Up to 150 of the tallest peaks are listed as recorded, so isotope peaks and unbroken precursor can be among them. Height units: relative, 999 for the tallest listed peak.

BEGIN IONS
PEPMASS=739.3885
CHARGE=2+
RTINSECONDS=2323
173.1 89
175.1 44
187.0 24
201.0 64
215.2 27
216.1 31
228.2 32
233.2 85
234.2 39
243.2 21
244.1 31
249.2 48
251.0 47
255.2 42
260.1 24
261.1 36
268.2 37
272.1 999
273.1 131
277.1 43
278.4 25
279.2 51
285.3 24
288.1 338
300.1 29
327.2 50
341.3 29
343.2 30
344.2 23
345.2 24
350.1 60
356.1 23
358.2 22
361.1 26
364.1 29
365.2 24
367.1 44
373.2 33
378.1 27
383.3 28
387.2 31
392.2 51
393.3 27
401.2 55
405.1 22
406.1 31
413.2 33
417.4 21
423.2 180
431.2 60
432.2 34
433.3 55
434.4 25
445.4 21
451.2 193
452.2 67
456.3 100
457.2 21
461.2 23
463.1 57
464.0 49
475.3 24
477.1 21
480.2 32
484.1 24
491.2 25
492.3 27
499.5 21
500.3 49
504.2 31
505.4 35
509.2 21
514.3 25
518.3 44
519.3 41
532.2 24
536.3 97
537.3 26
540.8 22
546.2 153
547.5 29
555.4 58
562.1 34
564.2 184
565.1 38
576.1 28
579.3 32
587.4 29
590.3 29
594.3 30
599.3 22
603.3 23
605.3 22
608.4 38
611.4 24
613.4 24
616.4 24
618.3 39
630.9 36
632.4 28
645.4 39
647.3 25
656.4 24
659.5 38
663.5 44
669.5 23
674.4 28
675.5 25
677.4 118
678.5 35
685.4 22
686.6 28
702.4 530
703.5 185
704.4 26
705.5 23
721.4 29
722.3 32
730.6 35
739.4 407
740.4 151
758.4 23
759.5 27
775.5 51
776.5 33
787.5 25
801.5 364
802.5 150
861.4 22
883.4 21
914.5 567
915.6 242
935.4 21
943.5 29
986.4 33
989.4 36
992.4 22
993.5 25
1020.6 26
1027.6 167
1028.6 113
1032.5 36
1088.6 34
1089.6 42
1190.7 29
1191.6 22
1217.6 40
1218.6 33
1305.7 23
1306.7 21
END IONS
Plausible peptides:
* TADYIIVPAFDPR (0.99)
Molecular formula: C69H104N16O20
Error: +0.8 ppm
Bonds covered: 10 of 12
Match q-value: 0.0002
Precursor neutral mass: 1476.762 Da
Stretches of unproven order: T1-A2, A9-F10
Peak labels:
175.1  y1
272.1  y2
387.2  y3
605.3  y5
702.4  y6
801.5  y7
914.5  y8
1027.6  y9
1190.7  y10
1305.7  y11
173.1  b2
288.1  b3
451.2  b4
564.2  b5
677.4  b6
255.2  y2-NH3
685.4  y6-NH3
546.2  b5-H2O
758.4  b7-H2O
260.1  a3
423.2  a4
536.3  a5
452.2  b4 13C
565.1  b5 13C
678.5  b6 13C
703.5  y6 13C
802.5  y7 13C
915.6  y8 13C
1028.6  y9 13C
1191.6  y10 13C
1306.7  y11 13C

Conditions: Sample details: organism: enrichment culture (Acetobacterium wieringae and Comamonas sp.); material: cells; medium: H2/bicarbonate minimal medium; treatment: no isoprene; time: 10 days. Proteins were proteolysed with trypsin. Spectra from Orbitrap Fusion Lumos, fragmentation method HCD. Fragments were measured at unit resolution, so match them within 0.5 m/z.